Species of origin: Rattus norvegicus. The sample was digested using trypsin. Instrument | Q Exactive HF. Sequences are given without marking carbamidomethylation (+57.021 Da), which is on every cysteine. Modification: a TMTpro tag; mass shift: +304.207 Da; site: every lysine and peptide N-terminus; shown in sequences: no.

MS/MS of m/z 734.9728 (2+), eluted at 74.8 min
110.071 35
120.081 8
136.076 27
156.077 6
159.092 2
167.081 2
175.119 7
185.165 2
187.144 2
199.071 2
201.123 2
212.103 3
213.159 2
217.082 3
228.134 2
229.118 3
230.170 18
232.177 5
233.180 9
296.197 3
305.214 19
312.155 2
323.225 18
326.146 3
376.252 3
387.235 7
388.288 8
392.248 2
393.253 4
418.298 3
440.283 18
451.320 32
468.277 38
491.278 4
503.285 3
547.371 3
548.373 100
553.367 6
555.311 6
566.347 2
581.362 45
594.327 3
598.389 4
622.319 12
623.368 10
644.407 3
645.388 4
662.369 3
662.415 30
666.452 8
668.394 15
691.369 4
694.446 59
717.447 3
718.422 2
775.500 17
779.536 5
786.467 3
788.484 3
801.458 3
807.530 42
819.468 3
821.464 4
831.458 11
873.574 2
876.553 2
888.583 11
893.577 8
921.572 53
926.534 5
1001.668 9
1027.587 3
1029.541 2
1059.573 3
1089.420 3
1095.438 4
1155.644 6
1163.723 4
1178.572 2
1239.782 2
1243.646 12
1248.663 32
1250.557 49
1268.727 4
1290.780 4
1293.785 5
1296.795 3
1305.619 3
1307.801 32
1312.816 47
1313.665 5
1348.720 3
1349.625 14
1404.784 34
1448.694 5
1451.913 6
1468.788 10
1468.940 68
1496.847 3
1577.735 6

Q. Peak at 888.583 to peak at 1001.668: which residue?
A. It works out to 113.085, which fits leucine or isoleucine (L/I) (residue mass 113.084).

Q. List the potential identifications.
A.
1. YLLLNPK (99%)

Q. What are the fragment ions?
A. 136.08 imm(Y) | 212.10 internal NP | 228.13 internal LN | 305.21 whole tag | 440.28 a(1) | 451.32 y(1) | 468.28 b(1) | 548.37 y(2) | 553.37 a(2) | 581.36 b(2) | 644.41 y(3)-H2O | 645.39 y(3)-NH3 | 662.42 y(3) | 666.45 a(3) | 694.45 b(3) | 775.50 y(4) | 779.54 a(4) | 807.53 b(4) | 888.58 y(5) | 893.58 a(5) | 921.57 b(5) | 1001.67 y(6) | 1468.94 prec

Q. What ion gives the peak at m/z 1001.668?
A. mz=1001.668; ion=y(6); description=the last 6 residues (LLLNPK), charge 1+

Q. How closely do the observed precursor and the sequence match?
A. The calculated m/z comes out at 734.9728, for an error of 0.0 ppm.

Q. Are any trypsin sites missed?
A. The peptide contains none.

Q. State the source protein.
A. Transcription elongation regulator 1 (Tcerg1, A0ABK0LU61), residues 705 to 711.